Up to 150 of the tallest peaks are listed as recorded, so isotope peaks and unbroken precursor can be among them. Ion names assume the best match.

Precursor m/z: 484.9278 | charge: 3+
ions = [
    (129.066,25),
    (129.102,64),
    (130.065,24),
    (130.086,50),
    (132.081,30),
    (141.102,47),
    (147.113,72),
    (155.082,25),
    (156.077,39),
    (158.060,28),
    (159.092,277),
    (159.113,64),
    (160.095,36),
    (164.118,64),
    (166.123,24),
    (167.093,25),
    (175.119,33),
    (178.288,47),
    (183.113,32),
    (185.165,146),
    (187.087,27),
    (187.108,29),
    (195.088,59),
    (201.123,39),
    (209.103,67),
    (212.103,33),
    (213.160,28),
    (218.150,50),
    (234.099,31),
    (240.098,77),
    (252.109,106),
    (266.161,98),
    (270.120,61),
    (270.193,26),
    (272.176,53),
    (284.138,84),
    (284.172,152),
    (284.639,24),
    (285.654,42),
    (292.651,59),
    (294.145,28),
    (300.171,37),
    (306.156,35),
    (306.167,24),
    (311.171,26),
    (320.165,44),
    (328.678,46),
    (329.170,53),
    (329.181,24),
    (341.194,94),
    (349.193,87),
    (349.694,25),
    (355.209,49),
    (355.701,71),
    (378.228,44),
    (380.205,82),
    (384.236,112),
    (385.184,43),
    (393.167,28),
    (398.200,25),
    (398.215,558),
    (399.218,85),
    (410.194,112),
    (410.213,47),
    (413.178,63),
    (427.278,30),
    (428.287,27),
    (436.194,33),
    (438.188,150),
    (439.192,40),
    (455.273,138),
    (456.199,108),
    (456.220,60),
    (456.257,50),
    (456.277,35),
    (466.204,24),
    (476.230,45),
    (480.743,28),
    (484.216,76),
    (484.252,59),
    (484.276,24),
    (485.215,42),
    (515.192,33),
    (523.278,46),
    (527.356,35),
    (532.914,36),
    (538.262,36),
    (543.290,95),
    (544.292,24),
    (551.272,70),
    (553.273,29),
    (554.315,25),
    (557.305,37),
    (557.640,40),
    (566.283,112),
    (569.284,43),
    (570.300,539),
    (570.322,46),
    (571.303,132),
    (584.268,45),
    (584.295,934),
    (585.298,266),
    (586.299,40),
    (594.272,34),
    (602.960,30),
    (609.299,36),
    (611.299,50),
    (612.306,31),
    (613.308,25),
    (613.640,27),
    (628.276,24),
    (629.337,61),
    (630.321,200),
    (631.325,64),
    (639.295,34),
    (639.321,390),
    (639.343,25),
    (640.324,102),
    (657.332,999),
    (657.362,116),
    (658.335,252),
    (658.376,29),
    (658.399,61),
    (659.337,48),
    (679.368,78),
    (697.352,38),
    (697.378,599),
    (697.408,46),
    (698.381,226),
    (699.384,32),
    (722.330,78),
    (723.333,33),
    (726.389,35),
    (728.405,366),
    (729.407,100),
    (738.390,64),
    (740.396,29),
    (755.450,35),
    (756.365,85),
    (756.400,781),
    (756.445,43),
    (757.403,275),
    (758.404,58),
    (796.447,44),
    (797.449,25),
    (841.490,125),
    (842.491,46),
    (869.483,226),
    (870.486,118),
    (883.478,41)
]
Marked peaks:
y1 +K 147.113
y7 756.400
y8 +I 869.483
b6 584.295
b7 +I 697.378
y1-H2O 129.102
y1-NH3 130.086
y7-H2O 738.390
b6-H2O 566.283
b7-H2O 679.368
b6 M+1 585.298
b6 M+2 586.299
b7 M+1 698.381
b7 M+2 699.384
y7 M+1 757.403
y7 M+2 758.404
y8 M+1 870.486
Proposed peptide: GDVQIAISYSGSKK
Match probability: 45%
Measured neutral mass: 1451.762 Da

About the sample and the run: Sample source (organism): Escherichia coli. Sample conditions: run type: fraction series; strain: K12; material: affinity pull-down eluate from cell lysate; genotype: SPA-tagged nusG; treatment: anti-FLAG pull-down, bait NusG; extract: sulfo-SDA crosslinked tryptic peptides, peptide size exclusion fraction; fraction: SEC fraction 10. Digested with trypsin. Data acquired on Orbitrap Fusion Lumos.